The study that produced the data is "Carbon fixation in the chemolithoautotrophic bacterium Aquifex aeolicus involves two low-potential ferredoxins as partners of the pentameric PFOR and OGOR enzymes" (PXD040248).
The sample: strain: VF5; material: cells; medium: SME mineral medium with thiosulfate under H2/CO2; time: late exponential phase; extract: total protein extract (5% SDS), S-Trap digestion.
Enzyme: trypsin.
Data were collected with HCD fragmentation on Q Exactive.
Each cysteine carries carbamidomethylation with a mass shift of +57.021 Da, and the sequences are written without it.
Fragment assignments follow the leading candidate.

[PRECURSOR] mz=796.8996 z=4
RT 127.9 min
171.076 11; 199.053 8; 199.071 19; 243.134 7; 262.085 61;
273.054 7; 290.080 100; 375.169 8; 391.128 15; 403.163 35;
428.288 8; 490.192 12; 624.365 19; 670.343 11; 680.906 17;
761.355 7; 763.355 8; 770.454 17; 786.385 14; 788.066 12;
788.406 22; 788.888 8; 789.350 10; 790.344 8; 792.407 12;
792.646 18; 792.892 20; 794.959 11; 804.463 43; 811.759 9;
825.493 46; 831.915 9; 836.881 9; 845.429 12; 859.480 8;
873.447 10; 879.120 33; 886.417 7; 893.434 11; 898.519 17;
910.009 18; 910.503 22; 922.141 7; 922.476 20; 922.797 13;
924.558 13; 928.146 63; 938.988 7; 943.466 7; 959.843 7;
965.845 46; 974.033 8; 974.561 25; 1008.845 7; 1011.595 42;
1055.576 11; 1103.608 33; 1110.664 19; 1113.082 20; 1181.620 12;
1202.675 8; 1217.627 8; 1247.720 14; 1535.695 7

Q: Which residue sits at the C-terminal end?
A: K, that is, lysine.

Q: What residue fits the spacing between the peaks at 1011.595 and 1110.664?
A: The peaks are 99.069 apart, matching valine (V) with residue mass 99.068.

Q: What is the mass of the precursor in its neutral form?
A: Using (m/z − 1.00728) × 4, the mass is 3183.569 Da.

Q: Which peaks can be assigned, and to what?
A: internal-EI 243.134, a2 262.085, b2 290.080, a3 375.169, b3 403.163, y4 428.288, y11^2+ 624.365, y12^2+ 680.906, y7 770.454, y20^3+ 788.066, y20^3+ isotope 788.406, prec-H2O^4+ 792.407, prec-NH3^4+ 792.646, prec-NH3^4+ isotope 792.892, y14^2+ 794.959, y21^3+ 811.759, y22^3+ 845.429, y15^2+ 859.480, y23^3+ 879.120, y8 898.519, y16^2+ 910.009, y16^2+ isotope 910.503, y24^3+ 928.146, y25^3+ 965.845, y17^2+ 974.033, y26^3+ 1008.845, y9 1011.595, y18^2+ 1055.576, y10 1110.664, y19^2+ 1113.082, y20^2+ 1181.620, y11 1247.720

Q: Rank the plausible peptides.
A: CEIFTTAHDYQTEVEIHVLQGERPLAK
P(correct): 99%

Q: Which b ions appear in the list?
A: b2 and b3.

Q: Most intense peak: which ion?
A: m/z 290.080: b2, the first 2 residues (CE), charge 1+.

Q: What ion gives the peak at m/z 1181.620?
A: m/z 1181.620, ion y20^2+, the last 20 residues (HDYQTEVEIHVLQGERPLAK), charge 2+.

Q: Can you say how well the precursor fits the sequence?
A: Calc. m/z 796.8988, error +1.1 ppm.